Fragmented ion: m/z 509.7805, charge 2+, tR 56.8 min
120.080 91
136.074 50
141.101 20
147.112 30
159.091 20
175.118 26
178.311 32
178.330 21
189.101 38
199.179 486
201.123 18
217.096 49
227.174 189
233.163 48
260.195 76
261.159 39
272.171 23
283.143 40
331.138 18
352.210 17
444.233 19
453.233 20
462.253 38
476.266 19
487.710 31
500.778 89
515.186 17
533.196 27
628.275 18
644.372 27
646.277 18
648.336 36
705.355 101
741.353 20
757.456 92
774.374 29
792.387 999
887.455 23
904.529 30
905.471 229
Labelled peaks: 147.11 [y1]; 260.20 [y2]; 462.25 [y4]; 648.34 [y5]; 705.36 [y6]; 792.39 [y7]; 905.47 [y8]; 453.23 [y8++]; 227.17 [b2]; 774.37 [y7-H2O]; 887.46 [y8-H2O]; 444.23 [y8-H2O++]; 741.35 [b7-H2O]; 199.18 [a2]; 500.78 [p-H2O++]; 201.12 [LS internal]; 331.14 [SGW internal]; 159.09 [immonium W]
Matches:
- ILSGWSDLK [firm, 99%]
PTMs: none
Chemical formula: C47H75N11O14
Calculated mass: 1017.5495 Da
Precursor mass error: -3.0 ppm
Intensity explained: 76%
Bond coverage: 7 of 8
Peptide ends: one end was not made by the enzyme

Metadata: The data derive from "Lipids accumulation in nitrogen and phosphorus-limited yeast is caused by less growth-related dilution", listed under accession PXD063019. The study's record names Yarrowia lipolytica and Rhodotorula toruloides. Conditions of this sample: strain: IFO0880; material: cells; method: label-free data-dependent acquisition, Orbitrap Fusion Lumos. Protease used: trypsin. Fragmentation: HCD.